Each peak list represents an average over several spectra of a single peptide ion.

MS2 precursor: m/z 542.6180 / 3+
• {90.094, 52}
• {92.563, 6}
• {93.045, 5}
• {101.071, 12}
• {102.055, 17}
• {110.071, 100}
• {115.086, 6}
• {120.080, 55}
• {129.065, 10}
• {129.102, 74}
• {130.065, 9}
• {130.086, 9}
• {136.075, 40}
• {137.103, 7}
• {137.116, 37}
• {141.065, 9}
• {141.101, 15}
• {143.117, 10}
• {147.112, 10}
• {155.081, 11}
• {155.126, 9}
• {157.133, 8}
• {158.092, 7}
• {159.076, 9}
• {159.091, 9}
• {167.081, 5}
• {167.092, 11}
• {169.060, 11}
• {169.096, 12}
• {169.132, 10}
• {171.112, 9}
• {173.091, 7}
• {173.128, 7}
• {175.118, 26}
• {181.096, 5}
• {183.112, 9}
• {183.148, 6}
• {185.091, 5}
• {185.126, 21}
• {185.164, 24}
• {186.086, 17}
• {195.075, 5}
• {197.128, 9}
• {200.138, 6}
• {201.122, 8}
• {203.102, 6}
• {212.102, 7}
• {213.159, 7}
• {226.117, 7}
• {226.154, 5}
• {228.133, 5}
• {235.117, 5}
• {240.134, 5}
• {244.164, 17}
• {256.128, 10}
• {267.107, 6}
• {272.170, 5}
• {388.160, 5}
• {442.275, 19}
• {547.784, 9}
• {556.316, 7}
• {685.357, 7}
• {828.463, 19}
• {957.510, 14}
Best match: LPASYHEGSKNPVAR
ID confidence: 90%
Mods: none
Formula: C71H112N22O22
Calculated mass: 1624.8322 Da
Intensity explained: 31%
Source protein: Bifunctional aldehyde-alcohol dehydrogenase AdhE (adhE, P0A9Q7)
Residues: 686-700
Order not fixed by the main ion series: L1-Y5, G8-K10, P12-A14
Peak assignments: [(175.118, "y1"), (442.275, "y4"), (556.316, "y5"), (828.463, "y8"), (957.510, "y9"), (547.784, "y10 2+"), (158.092, "y1-NH3"), (183.148, "a2"), (256.128, "internal-PAS"), (388.160, "internal-SYH"), (102.055, "imm E"), (110.071, "imm H"), (136.075, "imm Y")]

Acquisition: In terms of species, the sample is from Escherichia coli. MS/MS fragmentation: HCD.